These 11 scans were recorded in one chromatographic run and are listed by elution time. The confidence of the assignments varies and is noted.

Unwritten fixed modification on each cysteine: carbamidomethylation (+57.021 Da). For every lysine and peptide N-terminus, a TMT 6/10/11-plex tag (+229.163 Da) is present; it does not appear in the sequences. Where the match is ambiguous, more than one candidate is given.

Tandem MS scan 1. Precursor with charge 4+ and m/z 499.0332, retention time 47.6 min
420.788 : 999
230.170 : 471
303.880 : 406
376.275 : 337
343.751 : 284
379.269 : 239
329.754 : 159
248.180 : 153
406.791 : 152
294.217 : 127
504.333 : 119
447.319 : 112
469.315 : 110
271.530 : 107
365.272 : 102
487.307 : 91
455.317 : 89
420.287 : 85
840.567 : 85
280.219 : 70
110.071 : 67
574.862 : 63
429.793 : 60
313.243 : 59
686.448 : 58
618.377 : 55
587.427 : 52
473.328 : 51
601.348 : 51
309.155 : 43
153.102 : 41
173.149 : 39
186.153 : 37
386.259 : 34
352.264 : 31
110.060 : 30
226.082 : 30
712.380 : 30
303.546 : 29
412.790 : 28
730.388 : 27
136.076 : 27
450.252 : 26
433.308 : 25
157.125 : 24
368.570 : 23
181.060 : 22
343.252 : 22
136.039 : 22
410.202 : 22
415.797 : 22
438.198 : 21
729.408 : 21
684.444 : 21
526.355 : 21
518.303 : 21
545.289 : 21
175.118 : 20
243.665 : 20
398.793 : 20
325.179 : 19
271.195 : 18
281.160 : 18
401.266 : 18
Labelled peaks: y(1) +K at 376.28, y(2) +Q at 504.33, y(3) +N at 618.38, b(1) +K at 587.43, b(1)++ at 294.22, b(2)++ +V at 343.75, b(3)++ +A at 379.27, b(5)++ +T[Phospho]P at 518.30, y(2)-NH3 at 487.31, y(3)-NH3 at 601.35, y(4)-NH3 at 729.41, b(4)-H3PO4 at 840.57, b(4)-H3PO4++ at 420.79, b(5)-H3PO4++ at 469.32, b(7)-H3PO4++ at 574.86, int PPN at 309.16, cleaved tag at 230.17
Call: KVAT[Phospho]PPNQNQK selected as M+1
P(correct): 0.85
Other candidates: KVAT[Phospho]PPNQ[Deamidated]NQK (0.10)
Either deamidation, or the instrument picked a heavier isotope.
Mods: phosphorylation on T4
Source protein: Transmembrane protein 214 (TMEM214, Q6NUQ4)
Order not shown by the fragments: T4-P5, P6-Q8

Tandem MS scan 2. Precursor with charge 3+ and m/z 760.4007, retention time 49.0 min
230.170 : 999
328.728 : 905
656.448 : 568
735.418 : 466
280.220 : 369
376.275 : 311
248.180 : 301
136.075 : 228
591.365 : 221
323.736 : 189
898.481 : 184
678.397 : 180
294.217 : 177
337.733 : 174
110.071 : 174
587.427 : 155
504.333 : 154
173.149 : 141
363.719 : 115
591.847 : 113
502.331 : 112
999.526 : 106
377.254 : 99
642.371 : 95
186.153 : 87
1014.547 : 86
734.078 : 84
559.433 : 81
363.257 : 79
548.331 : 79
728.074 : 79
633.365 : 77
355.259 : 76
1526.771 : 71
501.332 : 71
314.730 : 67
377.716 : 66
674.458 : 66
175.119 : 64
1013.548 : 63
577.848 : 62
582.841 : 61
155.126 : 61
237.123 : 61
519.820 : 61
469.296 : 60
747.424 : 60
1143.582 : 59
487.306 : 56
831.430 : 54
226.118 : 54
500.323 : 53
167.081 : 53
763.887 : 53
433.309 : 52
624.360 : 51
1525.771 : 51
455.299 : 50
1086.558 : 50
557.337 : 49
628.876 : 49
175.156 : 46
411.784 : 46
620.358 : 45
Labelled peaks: y(1) +K at 376.28, y(2) +Q at 504.33, y(3) +S at 591.37, y(4) +S at 678.40, y(5) +G at 735.42, y(6) +Y at 898.48, y(7) +T at 999.53, y(8) +S at 1086.56, y(9) +G at 1143.58, y(13) at 1525.77, b(1) +K at 587.43, b(1)++ at 294.22, b(2)++ +S[Phospho] at 377.72, y(2)-NH3 at 487.31, b(2)-H3PO4 at 656.45, b(2)-H3PO4++ at 328.73, b(3)-H3PO4++ at 377.25, b(5)-H3PO4++ at 469.30, b(6)-H3PO4++ at 519.82, b(7)-H3PO4++ at 548.33, b(8)-H3PO4++ at 591.85, b(9)-H3PO4++ at 642.37, b(10)-H2O at 1526.77, b(10)-H2O++ at 763.89, a(1) at 559.43, imm Y at 136.08, cleaved tag at 230.17
Call: KS[Phospho]PPSTGSTYGSSQK
P(correct): 0.99
Mods: phosphorylation on S2
Source protein: Thyroid hormone receptor-associated protein 3 (THRAP3, Q9Y2W1)
Order not shown by the fragments: P3-T6

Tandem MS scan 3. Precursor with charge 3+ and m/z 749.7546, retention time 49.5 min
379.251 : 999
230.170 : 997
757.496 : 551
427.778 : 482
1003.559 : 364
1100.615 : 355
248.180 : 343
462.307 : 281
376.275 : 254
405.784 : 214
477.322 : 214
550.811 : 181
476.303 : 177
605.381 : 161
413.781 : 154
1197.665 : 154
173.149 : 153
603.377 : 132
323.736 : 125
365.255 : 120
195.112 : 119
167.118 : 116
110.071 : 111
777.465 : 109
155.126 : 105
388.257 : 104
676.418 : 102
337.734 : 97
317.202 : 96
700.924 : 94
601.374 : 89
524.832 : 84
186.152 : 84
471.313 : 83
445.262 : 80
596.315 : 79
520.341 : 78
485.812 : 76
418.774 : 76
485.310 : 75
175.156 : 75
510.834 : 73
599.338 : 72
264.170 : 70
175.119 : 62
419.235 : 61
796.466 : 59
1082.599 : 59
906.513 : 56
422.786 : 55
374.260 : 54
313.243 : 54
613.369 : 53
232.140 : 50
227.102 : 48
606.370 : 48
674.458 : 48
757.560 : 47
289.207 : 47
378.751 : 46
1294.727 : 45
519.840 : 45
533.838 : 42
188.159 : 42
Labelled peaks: y(1) +K at 376.28, y(2) +T at 477.32, y(3) +Q at 605.38, y(4) +A at 676.42, y(5) +T at 777.47, b(1) +S at 317.20, b(2) +K at 674.46, b(2)++ at 337.73, y(8)-NH3 at 1082.60, b(3)-H3PO4 at 757.50, b(3)-H3PO4++ at 379.25, b(3)-H2O++ at 419.24, b(4)-H3PO4++ at 427.78, b(5)-H3PO4++ at 476.30, b(6)-H3PO4++ at 524.83, a(1) at 289.21, cleaved tag at 230.17
Call: SKT[Phospho]PPPPPQTAQTK selected as M+2
P(correct): 0.99
Mods: phosphorylation on T3
Source protein: Adenomatous polyposis coli protein (APC, P25054)
Order not shown by the fragments: T3-Q9

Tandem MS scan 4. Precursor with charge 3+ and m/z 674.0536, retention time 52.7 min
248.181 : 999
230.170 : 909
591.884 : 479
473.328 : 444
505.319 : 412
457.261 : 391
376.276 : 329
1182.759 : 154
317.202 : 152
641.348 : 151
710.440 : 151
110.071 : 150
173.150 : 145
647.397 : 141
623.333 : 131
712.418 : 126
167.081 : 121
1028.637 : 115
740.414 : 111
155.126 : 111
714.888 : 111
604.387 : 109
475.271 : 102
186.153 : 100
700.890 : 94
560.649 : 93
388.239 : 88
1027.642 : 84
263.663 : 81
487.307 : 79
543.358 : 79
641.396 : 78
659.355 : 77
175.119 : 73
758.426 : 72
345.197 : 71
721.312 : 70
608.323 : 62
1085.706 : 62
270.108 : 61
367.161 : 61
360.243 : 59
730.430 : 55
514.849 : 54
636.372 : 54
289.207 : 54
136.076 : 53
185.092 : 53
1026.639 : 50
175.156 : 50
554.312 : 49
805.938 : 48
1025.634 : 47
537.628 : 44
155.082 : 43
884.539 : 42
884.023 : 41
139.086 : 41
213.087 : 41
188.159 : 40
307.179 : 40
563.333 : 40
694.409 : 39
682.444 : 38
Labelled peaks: y(1) +K at 376.28, y(2) +P at 473.33, y(5)++ +PTK at 514.85, y(6) +G at 1085.71, y(6)++ at 543.36, y(7) +P at 1182.76, y(7)++ at 591.88, b(1) +S at 317.20, b(2) +A at 388.24, b(3)-H3PO4 at 457.26, b(4)-H3PO4 at 554.31, b(5)-H3PO4 at 641.35, b(5)-H2O at 721.31, b(6)-H3PO4 at 740.41, a(1) at 289.21, a(2) at 360.24, p-H3PO4+++ at 641.40, int PGPTK at 710.44, cleaved tag at 230.17
Call: SAS[Phospho]PSVPGPTKPK
P(correct): 0.85
Other candidates: SASPS[Phospho]VPGPTKPK (0.10)
These differ only in where the modification sits.
Mods: phosphorylation on S3
Source protein: Histone-lysine N-methyltransferase 2A (KMT2A, Q03164)
Order not shown by the fragments: S3-V6, P9-K11

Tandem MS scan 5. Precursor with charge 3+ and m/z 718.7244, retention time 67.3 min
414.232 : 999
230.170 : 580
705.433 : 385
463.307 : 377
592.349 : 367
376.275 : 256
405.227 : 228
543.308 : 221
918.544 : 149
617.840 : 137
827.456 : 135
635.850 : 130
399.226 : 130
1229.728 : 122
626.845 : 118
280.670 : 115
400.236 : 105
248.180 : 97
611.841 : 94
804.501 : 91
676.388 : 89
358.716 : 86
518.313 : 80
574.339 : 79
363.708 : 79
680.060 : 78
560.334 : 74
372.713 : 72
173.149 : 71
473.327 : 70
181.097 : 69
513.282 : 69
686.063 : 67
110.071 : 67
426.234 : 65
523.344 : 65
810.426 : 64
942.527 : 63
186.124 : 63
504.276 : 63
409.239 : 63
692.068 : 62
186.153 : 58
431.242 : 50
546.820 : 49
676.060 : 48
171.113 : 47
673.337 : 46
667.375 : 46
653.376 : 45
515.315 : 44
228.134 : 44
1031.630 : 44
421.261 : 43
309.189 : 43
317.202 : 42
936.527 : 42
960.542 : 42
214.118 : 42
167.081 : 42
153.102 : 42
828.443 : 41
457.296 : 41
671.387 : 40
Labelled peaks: y(1) +K at 376.28, y(2) +S at 463.31, y(3) +E at 592.35, y(4) +L at 705.43, y(5) +V at 804.50, y(6) +N at 918.54, y(7) +I at 1031.63, y(9) +PT at 1229.73, b(1) +S at 317.20, b(3) +SR at 560.33, b(3)++ at 280.67, b(5)++ +PS at 372.71, y(3)-H2O at 574.34, b(3)-NH3 at 543.31, b(5)-H2O++ at 363.71, b(6)-H3PO4 at 827.46, b(6)-H3PO4++ at 414.23, b(8)-H3PO4++ at 513.28, b(10)-H3PO4++ at 626.85, p-H3PO4+++ at 686.06, int NV-CO at 186.12, int NV at 214.12, int IN at 228.13, int PTIN at 426.23, cleaved tag at 230.17
Call: SSRPST[Phospho]PTINVLESK
P(correct): 0.65
Other candidates: SSRPS[Phospho]TPTINVLESK (0.30)
These differ only in where the modification sits.
Source protein: Histone-lysine N-methyltransferase EZH2 (EZH2, Q15910)

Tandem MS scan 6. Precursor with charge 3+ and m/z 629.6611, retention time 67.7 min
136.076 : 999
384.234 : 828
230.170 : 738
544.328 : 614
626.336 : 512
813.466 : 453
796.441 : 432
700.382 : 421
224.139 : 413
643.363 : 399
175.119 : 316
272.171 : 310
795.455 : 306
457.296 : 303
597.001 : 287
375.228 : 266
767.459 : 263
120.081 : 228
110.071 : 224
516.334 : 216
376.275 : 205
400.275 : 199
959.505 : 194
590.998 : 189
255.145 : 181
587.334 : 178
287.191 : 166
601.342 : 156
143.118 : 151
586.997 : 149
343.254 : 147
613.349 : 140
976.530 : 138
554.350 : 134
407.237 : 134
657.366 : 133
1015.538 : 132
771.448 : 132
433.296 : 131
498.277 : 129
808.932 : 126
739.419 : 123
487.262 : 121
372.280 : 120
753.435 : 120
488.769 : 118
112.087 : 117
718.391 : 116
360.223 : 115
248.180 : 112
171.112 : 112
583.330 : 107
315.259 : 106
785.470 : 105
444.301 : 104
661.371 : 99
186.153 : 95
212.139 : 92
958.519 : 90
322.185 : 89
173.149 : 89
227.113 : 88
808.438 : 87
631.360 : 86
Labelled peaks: y(1) +R at 175.12, y(2) +P at 272.17, y(6) at 643.36, y(6)++ at 322.19, y(8) +GL at 813.47, y(8)++ at 407.24, y(9) +Y at 976.53, y(9)++ at 488.77, b(1) +G at 287.19, b(2) +L at 400.28, b(3) +G at 457.30, b(4) +S at 544.33, b(5) +S at 631.36, y(2)-NH3 at 255.15, y(4)-NH3 at 498.28, y(6)-NH3 at 626.34, y(7)-NH3 at 739.42, y(8)-H2O at 795.46, y(8)-NH3 at 796.44, y(9)-H2O at 958.52, y(9)-NH3 at 959.51, b(5)-H2O at 613.35, b(6)-H3PO4 at 700.38, a(2) at 372.28, a(4) at 516.33, p-H3PO4+++ at 597.00, int LG-CO at 143.12, int LG at 171.11, imm R-NH3 at 112.09, imm Y at 136.08, cleaved tag at 230.17
Call: GLGSSS[Phospho]LYGLGASRPR
P(correct): 0.95
Mods: phosphorylation on S6
Source protein: Keratin, type II cytoskeletal 7 (KRT7, P08729)
Order not shown by the fragments: S6-L7, G9-L10, G11-R14

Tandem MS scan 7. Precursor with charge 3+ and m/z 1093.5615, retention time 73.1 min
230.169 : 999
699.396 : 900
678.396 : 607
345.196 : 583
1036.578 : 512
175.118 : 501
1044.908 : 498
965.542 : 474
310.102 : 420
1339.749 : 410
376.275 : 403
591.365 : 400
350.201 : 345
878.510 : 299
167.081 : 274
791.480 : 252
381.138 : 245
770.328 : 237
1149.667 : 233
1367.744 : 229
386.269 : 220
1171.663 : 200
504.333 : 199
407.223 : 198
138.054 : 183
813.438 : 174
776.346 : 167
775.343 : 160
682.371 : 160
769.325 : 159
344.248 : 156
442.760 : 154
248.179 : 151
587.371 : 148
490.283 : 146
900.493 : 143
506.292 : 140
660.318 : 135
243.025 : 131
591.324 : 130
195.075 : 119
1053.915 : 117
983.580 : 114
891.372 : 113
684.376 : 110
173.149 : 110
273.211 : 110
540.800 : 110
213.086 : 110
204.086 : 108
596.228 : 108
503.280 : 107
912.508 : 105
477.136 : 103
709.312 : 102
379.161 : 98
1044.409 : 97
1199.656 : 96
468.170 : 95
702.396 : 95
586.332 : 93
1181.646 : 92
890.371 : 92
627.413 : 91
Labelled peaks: y(1) +K at 376.28, y(2) +Q at 504.33, y(3) +S at 591.37, y(4) +S at 678.40, y(5) +L at 791.48, y(6) +S at 878.51, y(7) +S at 965.54, y(8) +A at 1036.58, y(9) +L at 1149.67, b(1) +R at 386.27, b(4) +TPN[Deamidated] at 699.40, b(4)++ at 350.20, b(5) +N at 813.44, b(5)++ at 407.22, b(6) +V at 912.51, b(7)++ +V at 506.29, b(9) +ST at 1199.66, b(11) +PA at 1367.74, b(11)++ at 684.38, b(4)-NH3 at 682.37, b(8)-H2O++ at 540.80, b(9)-H2O at 1181.65, b(9)-H2O++ at 591.32, a(9) at 1171.66, a(11) at 1339.75, int PN[Deamidated] at 213.09, int PS[Phospho]PD at 477.14, cleaved tag at 230.17
Call: RTPN[Deamidated]NVVSTPAPS[Phospho]PDASQLASSLSSQK
P(correct): 0.90
Mods: deamidation on N4 and phosphorylation on S13
Source protein: LIM domain only protein 7 (LMO7, Q8WWI1)
Order not shown by the fragments: T2-N4, S8-T9, P10-A11, P12-Q18

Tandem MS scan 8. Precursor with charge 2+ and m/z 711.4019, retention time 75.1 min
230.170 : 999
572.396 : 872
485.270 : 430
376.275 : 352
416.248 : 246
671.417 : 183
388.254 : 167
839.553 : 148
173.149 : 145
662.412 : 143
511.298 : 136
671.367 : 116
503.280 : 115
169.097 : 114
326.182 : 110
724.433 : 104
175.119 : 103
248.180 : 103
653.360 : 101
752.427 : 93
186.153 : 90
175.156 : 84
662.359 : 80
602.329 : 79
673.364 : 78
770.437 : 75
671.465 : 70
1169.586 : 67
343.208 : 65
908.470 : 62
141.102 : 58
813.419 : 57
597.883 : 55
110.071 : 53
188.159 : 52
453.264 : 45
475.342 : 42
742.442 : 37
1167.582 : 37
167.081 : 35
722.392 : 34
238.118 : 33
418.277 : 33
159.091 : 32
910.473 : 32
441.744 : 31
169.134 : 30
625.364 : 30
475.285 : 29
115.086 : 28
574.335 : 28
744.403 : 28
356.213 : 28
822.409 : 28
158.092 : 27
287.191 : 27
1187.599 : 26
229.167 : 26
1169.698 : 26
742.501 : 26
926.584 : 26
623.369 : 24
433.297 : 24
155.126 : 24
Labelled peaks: y(1) +K at 376.28, y(2) +V at 475.34, y(3) +P at 572.40, y(4) +V at 671.47, y(5) +A at 742.50, y(6) +P at 839.55, b(1) +W at 416.25, b(2)-H3PO4 at 485.27, b(4)-H3PO4 at 653.36, b(5)-H3PO4 at 752.43, a(1) at 388.25, p-H3PO4++ at 662.41, int PA-CO at 141.10, int PA at 169.10, imm W at 159.09, cleaved tag at 230.17
Call: WS[Phospho]PAVPVK
P(correct): 0.99
Mods: phosphorylation on S2
Source protein: Serine/arginine repetitive matrix protein 1 (SRRM1, Q8IYB3)
Order not shown by the fragments: none

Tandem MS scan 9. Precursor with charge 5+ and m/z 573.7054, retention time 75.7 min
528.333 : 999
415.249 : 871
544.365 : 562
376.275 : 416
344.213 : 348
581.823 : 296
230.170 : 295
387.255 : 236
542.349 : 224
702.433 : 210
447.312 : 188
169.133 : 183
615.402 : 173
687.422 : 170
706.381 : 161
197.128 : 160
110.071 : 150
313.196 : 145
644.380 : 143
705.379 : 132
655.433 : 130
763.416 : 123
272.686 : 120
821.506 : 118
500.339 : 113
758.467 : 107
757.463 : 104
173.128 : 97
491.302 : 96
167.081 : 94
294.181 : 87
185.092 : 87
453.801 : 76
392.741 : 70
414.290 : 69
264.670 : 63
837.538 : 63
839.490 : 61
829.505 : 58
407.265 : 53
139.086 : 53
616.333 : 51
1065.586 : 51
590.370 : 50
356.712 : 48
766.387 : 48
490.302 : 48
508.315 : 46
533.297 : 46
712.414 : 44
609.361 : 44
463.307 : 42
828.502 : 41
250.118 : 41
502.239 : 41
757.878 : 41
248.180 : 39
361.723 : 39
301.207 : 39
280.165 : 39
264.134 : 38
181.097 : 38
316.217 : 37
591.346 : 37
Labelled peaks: y(1) +K at 376.28, y(2) +A at 447.31, y(3) +P at 544.37, y(3)++ at 272.69, y(4) +A at 615.40, y(5) +S at 702.43, y(6) +H at 839.49, y(8) +PE at 1065.59, y(8)++ at 533.30, y(9)++ +P at 581.82, b(1) +N at 344.21, b(2) +A at 415.25, b(3) +L at 528.33, b(6) +PPV at 821.51, y(10)-H3PO4++ at 616.33, y(13)-H3PO4++ at 766.39, a(1) at 316.22, a(2) at 387.26, a(3) at 500.34, int PV-CO at 169.13, int PV at 197.13, int PPV at 294.18, int LPPV at 407.27, int PPVLT at 508.32, int PPVLTT at 609.36, imm H at 110.07, cleaved tag at 230.17
Call: NALPPVLTTVN[Deamidated]GQS[Phospho]PPEHSAPAK
P(correct): 0.80
Other candidates: NALPPVLTTVNGQS[Phospho]PPEHSAPAK selected as M+1 (0.05); other (0.15)
Either deamidation, or the instrument picked a heavier isotope.
Source protein: La-related protein 1 (LARP1, Q6PKG0)

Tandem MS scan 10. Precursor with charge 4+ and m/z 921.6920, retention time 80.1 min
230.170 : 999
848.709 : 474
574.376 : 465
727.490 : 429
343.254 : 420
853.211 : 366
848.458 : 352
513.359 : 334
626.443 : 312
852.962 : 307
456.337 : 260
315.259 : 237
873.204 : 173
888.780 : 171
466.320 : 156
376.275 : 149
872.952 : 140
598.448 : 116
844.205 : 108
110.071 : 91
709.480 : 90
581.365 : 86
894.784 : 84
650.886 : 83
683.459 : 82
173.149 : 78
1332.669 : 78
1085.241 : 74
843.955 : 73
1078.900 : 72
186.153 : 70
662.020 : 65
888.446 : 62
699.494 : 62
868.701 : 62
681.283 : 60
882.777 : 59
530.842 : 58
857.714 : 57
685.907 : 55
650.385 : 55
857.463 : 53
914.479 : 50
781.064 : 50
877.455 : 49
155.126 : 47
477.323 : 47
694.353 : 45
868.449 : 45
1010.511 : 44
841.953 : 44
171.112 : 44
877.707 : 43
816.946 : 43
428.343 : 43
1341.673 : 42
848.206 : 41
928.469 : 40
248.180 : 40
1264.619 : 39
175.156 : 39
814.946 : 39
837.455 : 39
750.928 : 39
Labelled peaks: y(1) +K at 376.28, y(2) +T at 477.32, y(3) +P at 574.38, y(4)++ +K at 466.32, y(5)++ +E at 530.84, y(6)++ +T at 581.37, b(1) +L at 343.25, b(2) +L at 456.34, b(3) +G at 513.36, b(4) +L at 626.44, b(5) +T at 727.49, b(5)-H2O at 709.48, b(15)-H3PO4++ at 816.95, b(18)-H3PO4++ at 1010.51, a(1) at 315.26, a(2) at 428.34, a(4) at 598.45, a(5) at 699.49, cleaved tag at 230.17
Call: LLGLTPPEGGAGDRS[Phospho]EEEAS[Phospho]S[Phospho]TEKPTK
P(correct): 0.70
Other candidates: LLGLTPPEGGAGDRS[Phospho]EEEASS[Phospho]T[Phospho]EKPTK (0.10); LLGLTPPEGGAGDRS[Phospho]EEEAS[Phospho]ST[Phospho]EKPTK (0.05); other (0.15)
These differ only in where the modification sits.
Source protein: Nucleolar protein 12 (NOL12, Q9UGY1)

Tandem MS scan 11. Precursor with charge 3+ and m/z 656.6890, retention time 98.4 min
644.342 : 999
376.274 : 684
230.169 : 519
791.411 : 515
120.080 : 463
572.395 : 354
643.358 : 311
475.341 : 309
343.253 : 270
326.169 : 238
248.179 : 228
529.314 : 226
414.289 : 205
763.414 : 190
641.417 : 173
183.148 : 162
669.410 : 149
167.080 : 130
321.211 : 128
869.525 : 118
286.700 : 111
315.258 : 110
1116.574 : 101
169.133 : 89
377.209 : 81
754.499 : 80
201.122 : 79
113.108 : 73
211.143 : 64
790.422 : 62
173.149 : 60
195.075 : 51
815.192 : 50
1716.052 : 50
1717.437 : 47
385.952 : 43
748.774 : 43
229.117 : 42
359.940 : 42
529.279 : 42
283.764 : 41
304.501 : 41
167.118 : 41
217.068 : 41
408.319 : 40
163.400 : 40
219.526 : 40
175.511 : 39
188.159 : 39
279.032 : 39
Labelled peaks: y(1) +K at 376.27, y(2) +V at 475.34, y(3) +P at 572.40, y(3)++ at 286.70, b(1) +L at 343.25, b(2) +A at 414.29, b(3) +N[Deamidated] at 529.31, b(4) +D at 644.34, b(5) +F at 791.41, b(8) +PLD at 1116.57, y(4)-H3PO4 at 641.42, y(4)-H3PO4++ at 321.21, y(5)-H3PO4 at 754.50, y(6)-H3PO4 at 869.53, a(1) at 315.26, a(5) at 763.41, int PL-CO at 183.15, int LD-CO at 201.12, int PL at 211.14, int LD at 229.12, int PLD at 326.17, imm F at 120.08, cleaved tag at 230.17
Call: LAN[Deamidated]DFPLDLS[Phospho]PVK
P(correct): 0.90
Mods: deamidation on N3 and phosphorylation on S10
Source protein: Zinc finger protein 462 (ZNF462, Q96JM2)
Order not shown by the fragments: P6-D8, L9-S10

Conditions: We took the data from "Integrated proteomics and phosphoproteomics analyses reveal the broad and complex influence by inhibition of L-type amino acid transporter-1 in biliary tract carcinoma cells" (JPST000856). The sample was taken from Homo sapiens. Four biliary tract cancer cell lines were treated with the LAT1-specific inhibitor JPH203 to examine changes in protein expression and phosphorylation signalling. Treated and control samples of each cell line were labelled with tandem mass tags and analysed as whole proteome and as IMAC-enriched phosphoproteome, each labelled set split into several fractions. The sample: strain: HuCCT1; material: biliary tract cancer cells; extract: IMAC phosphopeptide enrichment. Enzyme: trypsin. The data come from Q Exactive.